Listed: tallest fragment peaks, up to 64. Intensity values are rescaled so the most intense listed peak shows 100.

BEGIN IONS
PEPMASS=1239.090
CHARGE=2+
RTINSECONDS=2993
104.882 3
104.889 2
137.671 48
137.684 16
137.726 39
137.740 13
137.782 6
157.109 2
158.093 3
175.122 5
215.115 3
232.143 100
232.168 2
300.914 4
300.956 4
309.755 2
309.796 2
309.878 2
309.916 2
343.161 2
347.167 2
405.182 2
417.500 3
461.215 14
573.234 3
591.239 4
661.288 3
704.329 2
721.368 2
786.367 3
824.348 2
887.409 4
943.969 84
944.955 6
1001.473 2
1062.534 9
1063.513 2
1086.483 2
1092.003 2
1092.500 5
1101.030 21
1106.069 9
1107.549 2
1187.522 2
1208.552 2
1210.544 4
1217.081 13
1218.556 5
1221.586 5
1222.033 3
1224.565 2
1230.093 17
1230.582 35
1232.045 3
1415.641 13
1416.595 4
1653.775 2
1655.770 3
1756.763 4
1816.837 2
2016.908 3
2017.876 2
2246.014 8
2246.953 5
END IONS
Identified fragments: {"y1": 175.122, "y2": 232.143, "y3": 347.167, "y4": 461.215, "y6": 661.288, "y7": 824.348, "y10": 1187.522, "y12": 1415.641, "y13++": 786.367, "y15++": 887.409, "y16++": 943.969, "y17++": 1001.473, "y19++": 1101.030, "b3": 405.182, "b5": 591.239, "b6": 704.329, "b9": 1062.534, "b14": 1653.775, "b15": 1816.837, "b17": 2016.908, "b19": 2246.014, "y1-H2O": 157.109, "y1-NH3": 158.093, "y2-NH3": 215.115, "y14-NH3": 1655.770, "y15-NH3": 1756.763, "y19-H2O++": 1092.003, "y19-NH3++": 1092.500, "b5-H2O": 573.234, "precursor-NH3++": 1230.582}
Candidates:
1) FEQADITTRPMSYLYAENDGR: confident, 99%
Modifications: none
Formula: C107H161N29O37S
Theoretical neutral mass: 2476.1329 Da
Intensity explained: 59%
Bonds covered: 14 of 20
Residues whose order the peaks leave open: F1-E2, P10-M11, S12-L14, A16-E17

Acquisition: Sample conditions: material: bacterial cells; medium: meat simulation medium; time: exponential growth phase. Proteins were proteolysed with trypsin. Instrument and fragmentation method: Q Exactive HF-X, HCD.